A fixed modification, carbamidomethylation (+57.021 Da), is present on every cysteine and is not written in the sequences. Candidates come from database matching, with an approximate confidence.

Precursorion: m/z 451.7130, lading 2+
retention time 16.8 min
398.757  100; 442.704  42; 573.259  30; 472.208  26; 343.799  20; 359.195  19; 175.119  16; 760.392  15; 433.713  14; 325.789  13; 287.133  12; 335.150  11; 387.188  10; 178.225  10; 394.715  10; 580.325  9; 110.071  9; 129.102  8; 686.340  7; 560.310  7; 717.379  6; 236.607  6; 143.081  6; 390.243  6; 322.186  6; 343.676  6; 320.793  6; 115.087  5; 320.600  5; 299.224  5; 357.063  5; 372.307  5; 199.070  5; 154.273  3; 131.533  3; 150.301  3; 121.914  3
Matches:
  ESLTHCR, probability 99%
Precursor error: +4.3 ppm
Intensity explained: 37%
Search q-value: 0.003
Organism: Mus musculus
Precursor neutral mass: 901.411 Da
Residues the ladder does not order: none
Peak assignments:
110.071,immonium H
175.119,y1
199.070,b2-H2O
287.133,y4²⁺
335.150,y2
343.676,y5²⁺
387.188,y6²⁺
442.704,prec-H2O²⁺
472.208,y3
573.259,y4
686.340,y5

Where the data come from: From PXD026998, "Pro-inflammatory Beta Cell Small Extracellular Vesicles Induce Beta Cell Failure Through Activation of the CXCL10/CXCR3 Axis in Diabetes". The sample derives from Mus musculus. Conditions of this sample: strain: MIN6; material: small extracellular vesicles from beta cells. For digestion, trypsin was used. The spectra come from Orbitrap Fusion Lumos, and fragmentation was by HCD.